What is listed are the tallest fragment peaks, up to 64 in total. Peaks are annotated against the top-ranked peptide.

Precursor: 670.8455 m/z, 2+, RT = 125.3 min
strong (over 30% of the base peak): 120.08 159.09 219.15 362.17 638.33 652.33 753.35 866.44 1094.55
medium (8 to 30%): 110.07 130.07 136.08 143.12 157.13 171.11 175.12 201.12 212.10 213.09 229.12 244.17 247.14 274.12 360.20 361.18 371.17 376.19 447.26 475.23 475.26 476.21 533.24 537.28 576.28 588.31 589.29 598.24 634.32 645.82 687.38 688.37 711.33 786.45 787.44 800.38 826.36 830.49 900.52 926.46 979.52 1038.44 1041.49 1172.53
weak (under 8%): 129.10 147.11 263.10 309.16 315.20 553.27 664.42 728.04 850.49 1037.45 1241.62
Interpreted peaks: 120.08 immonium F, 175.12 y1, 201.12 internal DL-CO, 219.15 a2, 229.12 internal DL, 247.14 b2, 263.10 internal FD, 362.17 b3, 376.19 internal FDL, 447.26 a4, 475.26 b4, 537.28 y4, 638.33 y5, 753.35 y6, 866.44 y7, 979.52 y8, 1094.55 y9, 1241.62 y10
Possible peptides:
1. VFDLIDTFQSR - 99%
Mods: none; Molecular formula: C61H93N15O19; Bond coverage: 8 of 10; Source protein: Coiled-coil domain-containing protein 80 (CCDC80, Q76M96); Location: 736-746; Species: Homo sapiens; Observed mass: 1339.676 Da; Peptide ends: one end was not made by the enzyme; Residues whose order the peaks leave open: F8-S10

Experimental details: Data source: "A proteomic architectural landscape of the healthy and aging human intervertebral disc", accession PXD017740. The sample was prepared from Homo sapiens. Conditions of this sample: material: intervertebral disc; extract: 4M guanidine hydrochloride extract, tryptic peptides; fraction: high pH reversed-phase fraction 2. Digest: trypsin. Fragmentation by HCD; spectra measured on Orbitrap Fusion Lumos.